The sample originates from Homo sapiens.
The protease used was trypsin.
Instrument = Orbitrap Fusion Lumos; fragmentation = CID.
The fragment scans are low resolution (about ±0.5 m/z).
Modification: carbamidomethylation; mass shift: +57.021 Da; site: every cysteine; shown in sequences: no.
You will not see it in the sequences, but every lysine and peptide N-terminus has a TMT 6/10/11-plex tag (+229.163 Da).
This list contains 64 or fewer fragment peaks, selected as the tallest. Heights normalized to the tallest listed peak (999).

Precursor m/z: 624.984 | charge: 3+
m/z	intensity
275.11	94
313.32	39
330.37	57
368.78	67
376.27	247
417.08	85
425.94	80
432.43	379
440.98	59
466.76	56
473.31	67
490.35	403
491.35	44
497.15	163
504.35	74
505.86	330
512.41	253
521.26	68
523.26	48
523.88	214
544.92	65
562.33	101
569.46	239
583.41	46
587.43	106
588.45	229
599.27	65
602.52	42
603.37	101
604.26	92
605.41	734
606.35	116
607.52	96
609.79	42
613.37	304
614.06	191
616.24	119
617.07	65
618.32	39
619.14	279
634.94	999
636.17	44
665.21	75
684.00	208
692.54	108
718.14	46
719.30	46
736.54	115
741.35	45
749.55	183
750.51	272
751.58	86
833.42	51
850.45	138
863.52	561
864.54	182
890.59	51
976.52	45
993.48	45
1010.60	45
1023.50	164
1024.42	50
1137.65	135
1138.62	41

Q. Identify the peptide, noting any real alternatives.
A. LMEFLCNMDNK
Match confidence: high, 99%

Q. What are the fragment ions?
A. 376.27 -> y1, 490.35 -> y2, 605.41 -> y3, 736.54 -> y4, 368.78 -> y4^2, 850.45 -> y5, 425.94 -> y5^2, 1010.60 -> y6, 505.86 -> y6^2, 562.33 -> y7^2, 603.37 -> b3, 750.51 -> b4, 863.52 -> b5, 432.43 -> b5^2, 1023.50 -> b6, 512.41 -> b6^2, 1137.65 -> b7, 569.46 -> b7^2, 634.94 -> b8^2, 692.54 -> b9^2, 749.55 -> b10^2, 473.31 -> y2-NH3, 587.43 -> y3-H2O, 833.42 -> y5-NH3, 993.48 -> y6-NH3, 619.14 -> parent-H2O^3, 491.35 -> y2 isotope, 606.35 -> y3 isotope, 751.58 -> b4 isotope, 864.54 -> b5 isotope, 1024.42 -> b6 isotope, 1138.62 -> b7 isotope